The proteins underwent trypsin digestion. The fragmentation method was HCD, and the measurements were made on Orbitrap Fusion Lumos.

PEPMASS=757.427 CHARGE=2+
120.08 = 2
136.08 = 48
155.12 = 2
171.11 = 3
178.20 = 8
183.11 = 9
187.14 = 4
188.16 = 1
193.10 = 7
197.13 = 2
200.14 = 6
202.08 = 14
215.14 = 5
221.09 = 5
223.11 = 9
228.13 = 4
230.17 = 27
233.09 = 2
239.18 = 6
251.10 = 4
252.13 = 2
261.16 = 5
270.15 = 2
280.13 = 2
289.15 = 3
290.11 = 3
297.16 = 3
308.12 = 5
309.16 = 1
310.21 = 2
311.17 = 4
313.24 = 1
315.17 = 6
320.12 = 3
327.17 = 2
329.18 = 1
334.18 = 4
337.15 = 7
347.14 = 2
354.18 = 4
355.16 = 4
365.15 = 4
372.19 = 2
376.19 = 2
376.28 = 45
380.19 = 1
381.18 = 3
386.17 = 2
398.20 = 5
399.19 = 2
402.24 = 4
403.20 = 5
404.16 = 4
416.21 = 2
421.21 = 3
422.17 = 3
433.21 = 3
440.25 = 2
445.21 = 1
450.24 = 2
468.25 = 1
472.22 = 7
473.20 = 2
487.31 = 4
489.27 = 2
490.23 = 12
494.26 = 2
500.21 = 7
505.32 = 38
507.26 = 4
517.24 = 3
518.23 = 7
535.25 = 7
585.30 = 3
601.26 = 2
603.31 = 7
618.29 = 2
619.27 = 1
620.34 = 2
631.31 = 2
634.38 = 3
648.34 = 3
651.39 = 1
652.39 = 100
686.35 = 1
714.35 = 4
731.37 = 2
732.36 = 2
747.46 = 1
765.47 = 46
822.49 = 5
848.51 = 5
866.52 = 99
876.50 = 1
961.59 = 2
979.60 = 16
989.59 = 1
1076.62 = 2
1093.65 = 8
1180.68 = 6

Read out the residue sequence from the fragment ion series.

Neutral precursor mass: 1512.839 Da, from m/z 757.427 at charge 2+.

y series, C-terminal end first, starting from the mass of water plus a proton (19.018):
y1 376.28: +357.26 = K(+229.16)
y2 505.32: +129.04 = E
y3 652.39: +147.07 = F
y4 765.47: +113.08 = L/I
y5 866.52: +101.05 = T
y6 979.60: +113.08 = L/I
y7 1093.65: +114.05 = N
y8 1180.68: +87.03 = S
Final y -> MH+: 333.17 = a gap (could be F + W, in either order)

b-ion ladder, read starting at the N-terminus, from a single proton (1.007):
b2 171.11: +170.10 = a gap (could be A + V, or G + L/I, in either order)
b3 334.18: +163.07 = Y
b4 421.21: +87.03 = S
b5 535.25: +114.04 = N
b6 648.34: +113.09 = L/I

Partial sequence: {170.10}YSNLTLFEK[+229.1629]. Read L as L or I.

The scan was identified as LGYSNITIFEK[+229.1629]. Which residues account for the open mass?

170.10 Da is LG, whose residues add up to 170.106.
Calculated mass 1512.839 Da; observed 1512.839 Da.

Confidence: 99%
Fragment annotation:
376.28 → y1 +K[+229.1629]
505.32 → y2 +E
652.39 → y3 +F
765.47 → y4 +I
866.52 → y5 +T
979.60 → y6 +I
1093.65 → y7 +N
1180.68 → y8 +S
171.11 → b2 +LG
334.18 → b3 +Y
421.21 → b4 +S
535.25 → b5 +N
648.34 → b6 +I
487.31 → y2-H2O
634.38 → y3-H2O
747.46 → y4-H2O
848.51 → y5-H2O
961.59 → y6-H2O
1076.62 → y7-NH3
403.20 → b4-H2O
517.24 → b5-H2O
518.23 → b5-NH3
631.31 → b6-NH3
731.37 → b7-H2O
732.36 → b7-NH3
507.26 → a5
620.34 → a6
187.14 → internal-IT-CO
193.10 → internal-GY-CO
197.13 → internal-IT-H2O
200.14 → internal-NI-CO
202.08 → internal-SN
215.14 → internal-IT
221.09 → internal-GY
223.11 → internal-YS-CO
228.13 → internal-NI
233.09 → internal-YS-H2O
251.10 → internal-YS
261.16 → internal-IF
290.11 → internal-GYS-H2O
297.16 → internal-SNI-H2O
308.12 → internal-GYS
311.17 → internal-NIT-H2O
315.17 → internal-SNI
329.18 → internal-NIT
347.14 → internal-YSN-H2O
365.15 → internal-YSN
416.21 → internal-SNIT
422.17 → internal-GYSN
120.08 → imm. F
136.08 → imm. Y
230.17 → tag ion